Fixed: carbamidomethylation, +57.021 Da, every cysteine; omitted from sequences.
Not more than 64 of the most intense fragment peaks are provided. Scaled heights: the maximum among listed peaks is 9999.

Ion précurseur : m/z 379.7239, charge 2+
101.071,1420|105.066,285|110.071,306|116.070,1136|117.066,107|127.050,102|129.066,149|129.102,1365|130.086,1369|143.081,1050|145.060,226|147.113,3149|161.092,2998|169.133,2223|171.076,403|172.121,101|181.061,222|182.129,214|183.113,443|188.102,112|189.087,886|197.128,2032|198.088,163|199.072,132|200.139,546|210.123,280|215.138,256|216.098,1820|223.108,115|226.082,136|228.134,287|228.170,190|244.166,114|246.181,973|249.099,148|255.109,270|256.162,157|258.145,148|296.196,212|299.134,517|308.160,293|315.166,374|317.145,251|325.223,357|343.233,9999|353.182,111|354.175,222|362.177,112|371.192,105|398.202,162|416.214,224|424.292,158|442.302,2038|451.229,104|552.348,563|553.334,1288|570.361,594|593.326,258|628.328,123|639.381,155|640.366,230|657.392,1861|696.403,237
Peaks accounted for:
ion	m/z
y(1) +K	147.113
y(2) +V	246.181
y(3) +P	343.233
y(4) +V	442.302
y(5) +Q	570.361
y(6) +S	657.392
b(2) +TS	189.087
b(3) +Q	317.145
b(4) +V	416.214
y(1)-18	129.102
y(1)-17	130.086
y(2)-18	228.170
y(3)-18	325.223
y(4)-18	424.292
y(5)-17	553.334
y(6)-18	639.381
y(6)-17	640.366
b(2)-18	171.076
b(3)-18	299.134
b(4)-18	398.202
a(2)	161.092
int(VP-28)	169.133
int(SQ-28)	188.102
int(VP)	197.128
int(SQ-18)	198.088
int(QV-28)	200.139
int(SQ)	216.098
int(QV)	228.134
int(VPV)	296.196
int(SQV)	315.166
immonium Q	101.071
Possible peptides:
1. TSQVPVK	99%
PTMs: none; Calculated mass: 757.4334 Da; Bond coverage: 6 of 6; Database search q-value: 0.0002; Observed mass: 757.433 Da

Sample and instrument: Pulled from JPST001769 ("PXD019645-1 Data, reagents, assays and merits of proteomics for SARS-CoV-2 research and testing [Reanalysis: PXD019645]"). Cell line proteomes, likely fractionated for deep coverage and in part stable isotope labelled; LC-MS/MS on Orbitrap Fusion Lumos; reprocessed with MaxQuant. Digestion of the proteins employed trypsin. Spectrometer: Orbitrap Fusion Lumos.